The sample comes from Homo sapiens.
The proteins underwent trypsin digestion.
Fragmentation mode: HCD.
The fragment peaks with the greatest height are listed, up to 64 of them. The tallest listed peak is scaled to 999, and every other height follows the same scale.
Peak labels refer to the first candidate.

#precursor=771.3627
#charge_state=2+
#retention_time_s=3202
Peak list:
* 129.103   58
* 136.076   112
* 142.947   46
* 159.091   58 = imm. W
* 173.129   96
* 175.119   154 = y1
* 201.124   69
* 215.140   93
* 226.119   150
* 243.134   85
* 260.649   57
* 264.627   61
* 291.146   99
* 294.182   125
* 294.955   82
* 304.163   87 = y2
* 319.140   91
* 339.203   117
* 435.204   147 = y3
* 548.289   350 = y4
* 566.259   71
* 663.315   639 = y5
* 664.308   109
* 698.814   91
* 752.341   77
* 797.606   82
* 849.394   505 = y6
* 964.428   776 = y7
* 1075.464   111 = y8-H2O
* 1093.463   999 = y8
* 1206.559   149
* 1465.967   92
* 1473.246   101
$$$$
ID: (+42.01)-HGIVEDWDLMER
Conf.: near certain
Formula: C67H100N18O22S; Theoretical neutral mass: 1540.6980 Da; Intensity explained: 64%; Backbone bonds with an ion: 8 of 11; Protein match: Actin-related protein 3 (ACTR3, P61158)